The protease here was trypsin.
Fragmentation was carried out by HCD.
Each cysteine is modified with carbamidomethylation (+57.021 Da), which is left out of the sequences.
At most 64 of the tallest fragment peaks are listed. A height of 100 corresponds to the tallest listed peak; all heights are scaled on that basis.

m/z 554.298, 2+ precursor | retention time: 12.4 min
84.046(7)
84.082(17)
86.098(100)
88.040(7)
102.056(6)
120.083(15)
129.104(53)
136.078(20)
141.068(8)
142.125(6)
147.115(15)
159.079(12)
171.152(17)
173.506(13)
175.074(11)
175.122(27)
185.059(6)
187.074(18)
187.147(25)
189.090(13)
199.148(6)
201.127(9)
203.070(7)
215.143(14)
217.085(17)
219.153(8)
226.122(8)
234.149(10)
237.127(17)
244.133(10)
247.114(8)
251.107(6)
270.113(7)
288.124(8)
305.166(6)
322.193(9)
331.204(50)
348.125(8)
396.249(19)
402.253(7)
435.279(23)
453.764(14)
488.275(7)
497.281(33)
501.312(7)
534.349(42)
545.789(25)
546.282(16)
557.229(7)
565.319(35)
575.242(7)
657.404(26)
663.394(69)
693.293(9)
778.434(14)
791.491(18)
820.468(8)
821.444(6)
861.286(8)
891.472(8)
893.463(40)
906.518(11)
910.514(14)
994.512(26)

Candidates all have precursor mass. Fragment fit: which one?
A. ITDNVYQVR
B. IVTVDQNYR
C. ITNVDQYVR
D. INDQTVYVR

Option A. b and y ions matched to peaks: 7 for A, 2 for B, 5 for C and 2 for D.

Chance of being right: 99%
Peaks accounted for:
m/z 84.046: imm. Q-NH3
m/z 86.098: imm. L/I
m/z 88.040: imm. D
m/z 136.078: imm. Y
m/z 175.122: y1
m/z 187.147: a2
m/z 215.143: b2
m/z 402.253: y3
m/z 545.789: precursor-NH3^2
m/z 565.319: y4
m/z 778.434: y6
m/z 893.463: y7
m/z 994.512: y8
Further peaks fit a co-eluting peptide: DSDKEVLFR, charge 2, m/z 554.79; its peaks: b2 203.070, y2 322.193, y3 435.279, y4 534.349, b5 575.242, y5 663.394, y6 791.491, y7 906.518